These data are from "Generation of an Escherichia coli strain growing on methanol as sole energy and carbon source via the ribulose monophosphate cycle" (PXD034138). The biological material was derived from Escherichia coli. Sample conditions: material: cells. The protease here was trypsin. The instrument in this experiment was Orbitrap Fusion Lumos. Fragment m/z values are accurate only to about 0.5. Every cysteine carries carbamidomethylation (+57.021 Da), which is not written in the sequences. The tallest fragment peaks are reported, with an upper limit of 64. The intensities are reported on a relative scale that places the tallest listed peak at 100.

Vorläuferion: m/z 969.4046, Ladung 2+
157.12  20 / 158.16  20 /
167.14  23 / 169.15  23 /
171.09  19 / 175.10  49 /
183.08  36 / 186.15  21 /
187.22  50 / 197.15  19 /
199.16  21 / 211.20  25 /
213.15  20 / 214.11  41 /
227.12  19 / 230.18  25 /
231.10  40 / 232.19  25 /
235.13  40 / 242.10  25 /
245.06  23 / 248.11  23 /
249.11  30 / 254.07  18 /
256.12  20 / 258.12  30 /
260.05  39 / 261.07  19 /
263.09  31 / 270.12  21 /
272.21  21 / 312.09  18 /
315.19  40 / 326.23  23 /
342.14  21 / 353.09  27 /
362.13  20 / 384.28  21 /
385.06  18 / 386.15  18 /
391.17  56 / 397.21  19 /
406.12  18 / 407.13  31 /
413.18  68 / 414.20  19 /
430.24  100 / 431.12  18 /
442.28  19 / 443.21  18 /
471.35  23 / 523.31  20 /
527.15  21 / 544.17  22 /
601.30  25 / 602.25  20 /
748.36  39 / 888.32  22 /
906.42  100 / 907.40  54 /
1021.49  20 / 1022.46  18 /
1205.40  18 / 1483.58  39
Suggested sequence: MMQFM[Oxidation]TMDGTFGNPASR [0.55]; MMQFMTM[Oxidation]DGTFGNPASR [0.40]
Protein: Cysteine desulfurase IscS (iscS, P0A6B9)
Species: Escherichia coli
Neutral mass: 1936.795 Da
Fragment ions under the best match:
mz,ion
175.10,y1
430.24,y4
544.17,y5
601.30,y6
748.36,y7
906.42,y9
1021.49,y10
263.09,b2
391.17,b3
157.12,y1-H2O
315.19,y3-H2O
413.18,y4-NH3
245.06,b2-H2O
235.13,a2
414.20,y4-NH3 13C
431.12,y4 13C
907.40,y9 13C